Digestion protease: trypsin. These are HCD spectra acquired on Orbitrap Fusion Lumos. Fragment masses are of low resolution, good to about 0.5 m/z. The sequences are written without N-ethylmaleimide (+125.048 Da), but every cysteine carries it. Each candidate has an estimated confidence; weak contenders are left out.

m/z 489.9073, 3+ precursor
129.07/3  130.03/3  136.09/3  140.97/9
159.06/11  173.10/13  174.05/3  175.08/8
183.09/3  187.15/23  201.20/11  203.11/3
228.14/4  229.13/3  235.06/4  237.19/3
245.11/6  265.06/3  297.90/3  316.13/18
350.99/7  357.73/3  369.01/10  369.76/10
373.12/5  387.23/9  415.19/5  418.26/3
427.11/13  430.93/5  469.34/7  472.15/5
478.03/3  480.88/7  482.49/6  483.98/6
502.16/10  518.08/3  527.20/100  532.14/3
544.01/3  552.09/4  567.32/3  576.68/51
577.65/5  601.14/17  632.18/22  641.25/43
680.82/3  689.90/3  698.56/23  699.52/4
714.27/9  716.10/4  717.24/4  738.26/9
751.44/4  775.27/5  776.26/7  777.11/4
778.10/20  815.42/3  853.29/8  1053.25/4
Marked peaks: {"y9 2+": 527.20, "y10 2+": 576.68, "y11 2+": 641.25, "y12 2+": 698.56, "b2": 187.15, "y11-H2O 2+": 632.18, "b3": 316.13, "y5": 601.14, "y7 2+": 427.11, "a2": 159.06, "y6 2+": 369.76, "y4": 502.16, "y3": 387.23, "y6": 738.26, "y7": 853.29, "y1": 175.08, "b4": 415.19}
Sequence: ADEVAEDHVDIVR
How sure: very strong, 99%
PTMs: none
Chemical formula: C61H98N18O24
Precursor error: -0.0 ppm
Matched intensity: 61%
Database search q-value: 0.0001